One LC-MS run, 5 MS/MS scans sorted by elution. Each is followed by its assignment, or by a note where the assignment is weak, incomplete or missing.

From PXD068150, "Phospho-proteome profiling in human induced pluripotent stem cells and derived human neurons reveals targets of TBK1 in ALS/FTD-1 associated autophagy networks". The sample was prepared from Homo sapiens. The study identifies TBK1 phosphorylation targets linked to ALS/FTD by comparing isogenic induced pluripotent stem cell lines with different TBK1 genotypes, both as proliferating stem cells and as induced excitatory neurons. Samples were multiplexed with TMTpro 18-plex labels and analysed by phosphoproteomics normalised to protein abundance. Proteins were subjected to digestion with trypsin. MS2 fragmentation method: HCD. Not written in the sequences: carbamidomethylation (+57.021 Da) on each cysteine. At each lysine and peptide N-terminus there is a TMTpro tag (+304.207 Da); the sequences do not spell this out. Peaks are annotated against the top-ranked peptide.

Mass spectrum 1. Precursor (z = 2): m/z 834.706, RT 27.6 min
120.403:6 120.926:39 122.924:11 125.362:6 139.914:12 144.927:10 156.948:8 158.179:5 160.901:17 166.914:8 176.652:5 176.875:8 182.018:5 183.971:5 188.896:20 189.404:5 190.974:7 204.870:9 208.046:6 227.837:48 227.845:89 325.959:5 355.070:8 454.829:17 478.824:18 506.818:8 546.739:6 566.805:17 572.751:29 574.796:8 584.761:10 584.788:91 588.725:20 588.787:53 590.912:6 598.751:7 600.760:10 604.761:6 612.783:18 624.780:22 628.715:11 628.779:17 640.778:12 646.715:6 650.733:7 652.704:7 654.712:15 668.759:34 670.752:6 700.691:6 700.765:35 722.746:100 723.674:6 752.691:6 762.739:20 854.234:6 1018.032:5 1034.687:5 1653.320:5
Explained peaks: -
Best match: no reliable match
Observed mass: 1667.397 Da

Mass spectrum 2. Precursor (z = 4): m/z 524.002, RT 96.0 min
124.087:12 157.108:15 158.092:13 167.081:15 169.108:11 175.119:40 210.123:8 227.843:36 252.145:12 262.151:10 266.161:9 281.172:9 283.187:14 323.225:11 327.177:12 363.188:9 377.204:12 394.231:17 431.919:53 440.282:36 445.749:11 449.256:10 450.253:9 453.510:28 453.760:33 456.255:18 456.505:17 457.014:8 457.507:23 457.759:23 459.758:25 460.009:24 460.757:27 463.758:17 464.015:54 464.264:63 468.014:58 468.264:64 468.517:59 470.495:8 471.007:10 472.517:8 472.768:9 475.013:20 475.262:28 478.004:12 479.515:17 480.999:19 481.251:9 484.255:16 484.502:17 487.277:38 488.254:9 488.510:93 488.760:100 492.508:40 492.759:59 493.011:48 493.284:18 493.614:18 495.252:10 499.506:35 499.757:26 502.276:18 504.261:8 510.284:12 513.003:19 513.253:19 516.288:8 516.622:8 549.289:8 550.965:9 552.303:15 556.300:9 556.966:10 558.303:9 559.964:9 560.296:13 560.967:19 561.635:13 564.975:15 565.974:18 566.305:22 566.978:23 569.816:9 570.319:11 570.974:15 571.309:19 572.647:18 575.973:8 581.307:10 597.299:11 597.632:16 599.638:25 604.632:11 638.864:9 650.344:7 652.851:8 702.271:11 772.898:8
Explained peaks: -
Best match: unknown
Observed mass: 2091.979 Da

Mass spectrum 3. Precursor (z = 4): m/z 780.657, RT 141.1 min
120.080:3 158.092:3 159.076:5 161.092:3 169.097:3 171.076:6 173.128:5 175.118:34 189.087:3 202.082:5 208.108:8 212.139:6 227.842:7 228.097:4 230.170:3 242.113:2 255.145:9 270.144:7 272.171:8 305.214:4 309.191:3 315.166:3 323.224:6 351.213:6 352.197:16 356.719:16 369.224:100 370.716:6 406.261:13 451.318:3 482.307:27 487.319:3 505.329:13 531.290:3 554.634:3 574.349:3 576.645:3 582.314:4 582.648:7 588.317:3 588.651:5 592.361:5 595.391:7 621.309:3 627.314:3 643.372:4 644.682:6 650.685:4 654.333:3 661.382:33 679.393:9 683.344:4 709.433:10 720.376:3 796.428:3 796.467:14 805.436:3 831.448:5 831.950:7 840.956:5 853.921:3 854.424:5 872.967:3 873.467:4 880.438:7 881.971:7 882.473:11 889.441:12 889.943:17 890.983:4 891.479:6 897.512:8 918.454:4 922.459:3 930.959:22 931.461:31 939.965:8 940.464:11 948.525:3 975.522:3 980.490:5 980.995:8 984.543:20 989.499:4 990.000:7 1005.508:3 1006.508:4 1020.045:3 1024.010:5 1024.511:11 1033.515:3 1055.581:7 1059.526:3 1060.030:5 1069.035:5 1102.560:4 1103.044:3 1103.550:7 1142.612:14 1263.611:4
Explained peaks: y1 +R 175.118, y2 +P 272.171, y3 +P 369.224, y4 +I 482.307, y5 +I 595.391, y6 +N 709.433, y7 +S 796.467, y8 +T 897.512, y9 +S 984.543, y10 +A 1055.581, y11 +S 1142.612, b1 +T 406.261, b2 +V 505.329, b3 +S 592.361, b4 +S 679.393, b14(2+) 853.921, b15(2+) +A 889.441, b16(2+) +T 939.965, b17(2+) +V 989.499, y1-NH3 158.092, y2-NH3 255.145, y3-H2O 351.213, y3-NH3 352.197, b2-H2O 487.319, b3-H2O 574.349, b4-H2O 661.382, b15-H2O(2+) 880.438, b16-H3PO4(2+) 890.983, b16-H2O(2+) 930.959, b17-H2O(2+) 980.490, b18-H2O(2+) 1024.010, b19-H2O(2+) 1059.526, b20-H2O(2+) 1103.044, int. SA 159.076, int. ST-CO 161.092, int. ST-H2O 171.076, int. ST 189.087, int. SN 202.082, int. PGS 242.113, int. SNI 315.166, cleaved tag 305.214, b14(2+)+i 854.424, b15(2+)+i 889.943, b16-H3PO4(2+)+i 891.479, b16-H2O(2+)+i 931.461, b16(2+)+i 940.464, b17-H2O(2+)+i 980.995, b17(2+)+i 990.000, b18-H2O(2+)+i 1024.511, b19-H2O(2+)+i 1060.030
Best match: TVSSPPTS(ph)PRPGSAATVSASTSNIIPPR (confidence 45%); alternatively TVSSPPTSPRPGS(ph)AATVSASTSNIIPPR (confidence 35%); alternatively TVSS(ph)PPTSPRPGSAATVSASTSNIIPPR (confidence 10%); alternatively TVSSPPT(ph)SPRPGSAATVSASTSNIIPPR (confidence 10%)
Too few site-determining ions to place the modification firmly.
Observed mass: 3118.599 Da

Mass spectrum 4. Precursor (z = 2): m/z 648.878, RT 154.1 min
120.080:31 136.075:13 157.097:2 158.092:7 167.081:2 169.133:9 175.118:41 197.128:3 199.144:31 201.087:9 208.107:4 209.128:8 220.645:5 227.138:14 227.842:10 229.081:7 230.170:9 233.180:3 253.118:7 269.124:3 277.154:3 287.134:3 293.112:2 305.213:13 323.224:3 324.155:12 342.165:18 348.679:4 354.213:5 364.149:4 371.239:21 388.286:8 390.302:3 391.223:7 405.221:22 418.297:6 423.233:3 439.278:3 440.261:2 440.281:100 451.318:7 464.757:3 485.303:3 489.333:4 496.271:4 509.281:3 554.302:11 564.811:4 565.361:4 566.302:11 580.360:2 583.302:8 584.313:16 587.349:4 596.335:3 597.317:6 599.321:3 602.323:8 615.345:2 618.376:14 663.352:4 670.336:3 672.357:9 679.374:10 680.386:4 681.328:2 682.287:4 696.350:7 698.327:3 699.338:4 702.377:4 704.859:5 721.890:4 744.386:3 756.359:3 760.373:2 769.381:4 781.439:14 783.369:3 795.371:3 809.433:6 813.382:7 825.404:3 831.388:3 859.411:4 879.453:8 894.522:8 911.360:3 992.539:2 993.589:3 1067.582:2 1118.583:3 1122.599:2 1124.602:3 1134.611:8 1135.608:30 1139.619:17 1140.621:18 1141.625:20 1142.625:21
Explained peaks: y1 +R 175.118, y5 679.374, y7 +AE 879.453, b1 +L 418.297, b2 +A 489.333, b3 +E 618.376, b4 +Y 781.439, b5 +L 894.522, b6 +V 993.589, y1-NH3 158.092, y2-NH3 287.134, a1 390.302, imm. Y 136.075, cleaved tag 305.213
Best match: LAEYLVER (confidence 80%)
Observed mass: 1295.741 Da

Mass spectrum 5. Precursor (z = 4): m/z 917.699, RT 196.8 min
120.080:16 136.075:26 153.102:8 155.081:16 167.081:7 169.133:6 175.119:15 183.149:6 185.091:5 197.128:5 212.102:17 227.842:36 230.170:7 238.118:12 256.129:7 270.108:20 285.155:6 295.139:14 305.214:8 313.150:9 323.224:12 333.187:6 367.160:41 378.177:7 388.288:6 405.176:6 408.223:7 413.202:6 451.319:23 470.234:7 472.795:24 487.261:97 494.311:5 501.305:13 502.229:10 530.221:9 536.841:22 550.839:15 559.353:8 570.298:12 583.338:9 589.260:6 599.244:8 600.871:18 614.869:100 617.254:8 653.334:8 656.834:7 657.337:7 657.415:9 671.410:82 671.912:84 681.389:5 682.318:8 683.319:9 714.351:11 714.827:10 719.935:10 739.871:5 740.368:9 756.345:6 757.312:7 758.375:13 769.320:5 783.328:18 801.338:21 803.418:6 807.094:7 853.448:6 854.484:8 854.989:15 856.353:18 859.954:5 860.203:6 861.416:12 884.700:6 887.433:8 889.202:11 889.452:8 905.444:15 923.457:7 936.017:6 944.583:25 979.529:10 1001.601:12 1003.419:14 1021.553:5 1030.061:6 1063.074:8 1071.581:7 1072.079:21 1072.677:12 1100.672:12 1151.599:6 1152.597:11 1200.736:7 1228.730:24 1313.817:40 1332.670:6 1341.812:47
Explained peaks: y1 +R 175.119, y3 +GT 333.187, y5 +PG 487.261, y7 +TT(ph) 769.320, y8 +S 856.353, y9 +F 1003.419, y14(2+) 714.827, b6 944.583, b6(2+) 472.795, b7 +G 1001.601, b7(2+) 501.305, b8 +V 1100.672, b8(2+) 550.839, b9 +Q 1228.730, b9(2+) 614.869, b10 +L 1341.812, b10(2+) 671.410, b11(2+) +P 719.935, b14(2+) +PGD 854.484, b15(2+) +Y 936.017, b16(2+) +S 979.529, b17(2+) +T 1030.061, y5-NH3 470.234, y6-H3PO4 570.298, y8-H3PO4 758.375, y9-H3PO4 905.444, y15-H3PO4(2+) 756.345, b17-NH3(2+) 1021.553, b18-H3PO4(2+) 1071.581, a8 1072.677, a9 1200.736, a10 1313.817, int. PG 155.081, int. PGG 212.102, int. PGD 270.108, int. GVQ 285.155, int. PGGT 313.150, int. PPGD 367.160, int. PPGDY 530.221, int. PPGDYS 617.254, imm. F 120.080, imm. Y 136.075, cleaved tag 305.214, b10(2+)+i 671.912, b14(2+)+i 854.989
Best match: RVVLGDGVQLPPGDYSTT(ph)PGGTLFSTT(ph)PGGTR (confidence 85%); alternatively RVVLGDGVQLPPGDYSTTPGGT(ph)LFSTT(ph)PGGTR (confidence 5%)
Too few site-determining ions to place the modification firmly.
PTMs: phosphorylation on T18 and phosphorylation on T27; Intensity explained: 65%; Cleavages seen: 17 of 31; Observed mass: 3666.767 Da